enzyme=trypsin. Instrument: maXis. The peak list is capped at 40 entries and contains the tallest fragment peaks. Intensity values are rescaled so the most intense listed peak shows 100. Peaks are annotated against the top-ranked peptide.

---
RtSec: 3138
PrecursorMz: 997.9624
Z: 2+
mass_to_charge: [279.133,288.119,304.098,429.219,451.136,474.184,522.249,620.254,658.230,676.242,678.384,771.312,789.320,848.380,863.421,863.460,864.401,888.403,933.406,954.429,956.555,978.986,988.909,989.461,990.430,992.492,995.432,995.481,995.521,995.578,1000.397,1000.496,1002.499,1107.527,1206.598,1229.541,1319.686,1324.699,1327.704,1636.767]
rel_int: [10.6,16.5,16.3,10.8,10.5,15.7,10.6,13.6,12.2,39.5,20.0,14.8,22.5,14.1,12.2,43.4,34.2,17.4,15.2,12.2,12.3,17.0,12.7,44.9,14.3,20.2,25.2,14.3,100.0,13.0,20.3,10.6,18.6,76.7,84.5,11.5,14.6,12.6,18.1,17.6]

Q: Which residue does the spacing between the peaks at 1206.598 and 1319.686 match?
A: Peak-to-peak difference 113.088; matches leucine or isoleucine (L/I), residue mass 113.084.

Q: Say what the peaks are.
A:
1206.598  y11
1107.527  y10
989.461  prec-17(2+)
863.460  y8
676.242  b7
789.320  b8
992.492  y9
678.384  y6
1636.767  y15
888.403  b9
288.119  b3
474.184  b5
771.312  b8-18
1319.686  y12
658.230  b7-18

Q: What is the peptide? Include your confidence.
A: SEAADSDIVDENAGDFIVK [high, 99%]

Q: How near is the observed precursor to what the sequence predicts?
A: That is an error of -0.7 ppm, since the calculated m/z is 997.9631.

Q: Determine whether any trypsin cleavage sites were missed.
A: Missed sites: 0.

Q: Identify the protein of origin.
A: ATP-dependent DNA helicase 2 subunit KU80 (KU80, Q9FQ09), residues 655 to 673 (other genes whose proteins hold it: 4).